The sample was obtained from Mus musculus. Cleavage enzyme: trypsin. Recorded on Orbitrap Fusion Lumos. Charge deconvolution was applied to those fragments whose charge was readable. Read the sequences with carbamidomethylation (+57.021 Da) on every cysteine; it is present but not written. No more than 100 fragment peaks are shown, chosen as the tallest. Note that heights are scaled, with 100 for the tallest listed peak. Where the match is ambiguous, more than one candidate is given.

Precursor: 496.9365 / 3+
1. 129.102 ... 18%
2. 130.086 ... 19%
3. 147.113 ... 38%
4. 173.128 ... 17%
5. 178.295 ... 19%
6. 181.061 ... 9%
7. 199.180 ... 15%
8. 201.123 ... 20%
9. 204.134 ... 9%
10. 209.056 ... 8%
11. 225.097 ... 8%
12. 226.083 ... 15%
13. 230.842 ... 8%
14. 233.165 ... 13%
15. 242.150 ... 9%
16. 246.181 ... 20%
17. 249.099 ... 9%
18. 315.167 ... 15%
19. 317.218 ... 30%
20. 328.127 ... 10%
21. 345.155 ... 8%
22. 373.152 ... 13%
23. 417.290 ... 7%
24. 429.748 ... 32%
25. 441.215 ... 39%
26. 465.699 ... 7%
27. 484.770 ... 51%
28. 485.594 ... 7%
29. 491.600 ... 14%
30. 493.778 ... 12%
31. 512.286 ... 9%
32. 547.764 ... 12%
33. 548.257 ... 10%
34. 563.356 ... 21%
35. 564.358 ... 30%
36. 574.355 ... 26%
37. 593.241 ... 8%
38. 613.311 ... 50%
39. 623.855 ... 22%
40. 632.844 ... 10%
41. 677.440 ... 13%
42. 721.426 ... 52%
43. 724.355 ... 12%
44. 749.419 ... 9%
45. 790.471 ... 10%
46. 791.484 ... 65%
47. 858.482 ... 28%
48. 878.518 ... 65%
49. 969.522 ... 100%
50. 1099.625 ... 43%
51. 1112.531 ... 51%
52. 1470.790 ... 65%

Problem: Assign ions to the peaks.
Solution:
y_1 +K 147.113
y_2 +V 246.181
y_5 +SQI 574.355
y_6 +F 721.426
y_7 +H 858.482
y_7++ 429.748
y_8++ +Q 493.778
y_9 +I 1099.625
y_10++ +F 623.855
y_1-H2O 129.102
y_1-NH3 130.086
y_8-NH3 969.522
y_8-H2O++ 484.770
b_2-H2O 225.097
b_2-NH3 226.083
b_3-NH3 373.152
b_5-H2O 613.311
b_9-H2O 1112.531
int IQ 242.150

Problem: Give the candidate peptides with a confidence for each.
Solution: QNFIQHFSQIVK
Reliability: high, 99%
Also possible: n/a